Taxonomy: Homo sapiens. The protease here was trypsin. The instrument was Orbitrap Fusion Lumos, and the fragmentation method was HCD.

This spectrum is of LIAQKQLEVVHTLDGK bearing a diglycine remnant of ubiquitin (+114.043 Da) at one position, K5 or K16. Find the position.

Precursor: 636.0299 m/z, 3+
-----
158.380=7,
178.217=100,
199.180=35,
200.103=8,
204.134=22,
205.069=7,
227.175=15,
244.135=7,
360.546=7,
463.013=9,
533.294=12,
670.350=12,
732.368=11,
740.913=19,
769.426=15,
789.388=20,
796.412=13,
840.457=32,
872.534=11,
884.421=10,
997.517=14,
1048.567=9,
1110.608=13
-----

K5, not K16, is consistent with y2 at 204.134, y7 at 769.426 and y9 at 997.517. The residue carrying it is K5: LIAQK[GG]QLEVVHTLDGK.

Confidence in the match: 0.99
Assignments: 199.180 a2; 200.103 int(AQ); 204.134 y2; 227.175 b2; 533.294 y5; 670.350 y6; 740.913 y12++; 769.426 y7; 796.412 y13-NH3++; 840.457 y14++; 997.517 y9; 1110.608 y10